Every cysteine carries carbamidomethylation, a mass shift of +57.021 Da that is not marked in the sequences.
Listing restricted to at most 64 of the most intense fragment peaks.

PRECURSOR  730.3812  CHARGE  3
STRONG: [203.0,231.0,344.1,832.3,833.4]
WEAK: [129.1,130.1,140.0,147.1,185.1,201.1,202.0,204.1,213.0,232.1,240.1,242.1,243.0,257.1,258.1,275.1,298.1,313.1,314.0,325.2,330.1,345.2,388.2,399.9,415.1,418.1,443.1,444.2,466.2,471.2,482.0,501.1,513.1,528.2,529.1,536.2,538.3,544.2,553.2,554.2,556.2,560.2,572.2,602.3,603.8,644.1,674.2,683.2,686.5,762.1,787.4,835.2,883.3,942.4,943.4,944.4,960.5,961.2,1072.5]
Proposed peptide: TELVESNSQLQQTETLLQK, 99%
Formula: C92H157N25O36
Precursor mass error: -0.2 ppm
Share of listed intensity explained: 33%
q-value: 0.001
From protein: Chromosome segregation ATPase-like protein (Tery_1497, Q115P0)
Protein positions: 1001-1019
Precursor neutral mass: 2188.122 Da
Marked peaks: [(147.1, "y1"), (275.1, "y2"), (388.2, "y3"), (501.1, "y4"), (602.3, "y5"), (832.3, "y7"), (960.5, "y8"), (231.0, "b2"), (344.1, "b3"), (443.1, "b4"), (572.2, "b5"), (257.1, "y2-H2O"), (943.4, "y8-NH3"), (203.0, "a2")]

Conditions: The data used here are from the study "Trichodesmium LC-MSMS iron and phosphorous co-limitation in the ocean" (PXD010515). Sample origin: Trichodesmium erythraeum IMS101. Sample conditions: strain: IMS101. The peptides result from digestion with trypsin. The mass spectrometer was Orbitrap Fusion. Low-resolution MS/MS; allow 0.5 m/z on fragment masses.